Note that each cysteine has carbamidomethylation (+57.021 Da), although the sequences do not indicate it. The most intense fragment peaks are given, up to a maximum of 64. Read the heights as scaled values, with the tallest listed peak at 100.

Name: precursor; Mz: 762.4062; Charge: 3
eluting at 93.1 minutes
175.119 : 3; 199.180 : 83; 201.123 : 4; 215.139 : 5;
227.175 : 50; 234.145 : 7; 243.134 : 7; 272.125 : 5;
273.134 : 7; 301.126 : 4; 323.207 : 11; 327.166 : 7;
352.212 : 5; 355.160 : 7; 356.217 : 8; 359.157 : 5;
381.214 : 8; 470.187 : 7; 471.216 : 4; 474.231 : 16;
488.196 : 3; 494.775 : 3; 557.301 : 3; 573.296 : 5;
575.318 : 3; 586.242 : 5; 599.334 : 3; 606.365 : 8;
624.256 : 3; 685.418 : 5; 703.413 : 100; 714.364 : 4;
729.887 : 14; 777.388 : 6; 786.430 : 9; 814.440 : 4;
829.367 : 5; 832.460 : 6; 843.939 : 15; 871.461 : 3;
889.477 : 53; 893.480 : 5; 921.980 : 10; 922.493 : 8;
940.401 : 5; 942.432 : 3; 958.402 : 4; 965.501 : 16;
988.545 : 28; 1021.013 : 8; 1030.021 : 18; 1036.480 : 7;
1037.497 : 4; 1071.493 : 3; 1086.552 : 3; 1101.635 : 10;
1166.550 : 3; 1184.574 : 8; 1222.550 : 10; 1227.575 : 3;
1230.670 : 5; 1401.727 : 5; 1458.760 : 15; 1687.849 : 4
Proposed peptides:
* LLESGVDLGGNELVGEPPKFSK (prob. 0.99)
Modifications: none
Chemical formula: C102H165N25O34
Calculated monoisotopic mass: 2284.1951 Da
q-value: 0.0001
Precursor neutral mass: 2284.197 Da
Marked peaks: 199.180 a2 | 215.139 int LE-28 | 227.175 b2 | 234.145 y2 | 243.134 int LE | 272.125 int GVD | 323.207 int PPK | 352.212 y6(2+) | 356.217 b3 | 359.157 int SGVD | 381.214 y3 | 494.775 y9(2+) | 599.334 b6 | 606.365 y5 | 703.413 y6 | 714.364 b7 | 729.887 y14(2+) | 786.430 y15(2+) | 814.440 y7-18 | 832.460 y7 | 843.939 y16(2+) | 871.461 y8-18 | 889.477 y8 | 893.480 y17(2+) | 921.980 y18(2+) | 965.501 y19(2+) | 988.545 y9 | 1021.013 y20-18(2+) | 1030.021 y20(2+) | 1086.552 y21(2+) | 1101.635 y10 | 1166.550 b12-18 | 1184.574 b12 | 1230.670 y11 | 1401.727 y13 | 1458.760 y14

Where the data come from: Digested with trypsin.